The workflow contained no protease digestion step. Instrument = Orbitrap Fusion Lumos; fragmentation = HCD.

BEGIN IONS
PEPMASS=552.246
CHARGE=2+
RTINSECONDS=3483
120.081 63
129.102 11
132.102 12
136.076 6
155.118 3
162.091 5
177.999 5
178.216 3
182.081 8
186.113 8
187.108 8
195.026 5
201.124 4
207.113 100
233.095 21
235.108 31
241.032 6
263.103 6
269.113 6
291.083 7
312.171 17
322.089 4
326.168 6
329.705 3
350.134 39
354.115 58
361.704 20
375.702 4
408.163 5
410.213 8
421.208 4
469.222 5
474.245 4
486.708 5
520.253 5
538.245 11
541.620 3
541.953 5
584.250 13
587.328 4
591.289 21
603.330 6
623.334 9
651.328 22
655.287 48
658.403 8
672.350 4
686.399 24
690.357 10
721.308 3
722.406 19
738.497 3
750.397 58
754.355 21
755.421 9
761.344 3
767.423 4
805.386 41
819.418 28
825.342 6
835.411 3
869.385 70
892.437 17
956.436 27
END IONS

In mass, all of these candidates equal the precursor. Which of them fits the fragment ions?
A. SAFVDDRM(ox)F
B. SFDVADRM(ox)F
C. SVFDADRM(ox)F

Answer: B

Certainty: 99%
Peaks accounted for: 207.113 = a2; 869.385 = y7; 120.081 = Imm-F; 655.287 = y5; 805.386 = y7-CH4SO; 350.134 = b3; 235.108 = b2; 754.355 = y6; 591.289 = y5-CH4SO; 584.250 = y4; 690.357 = y6-CH4SO; 520.253 = y4-CH4SO; 469.222 = y3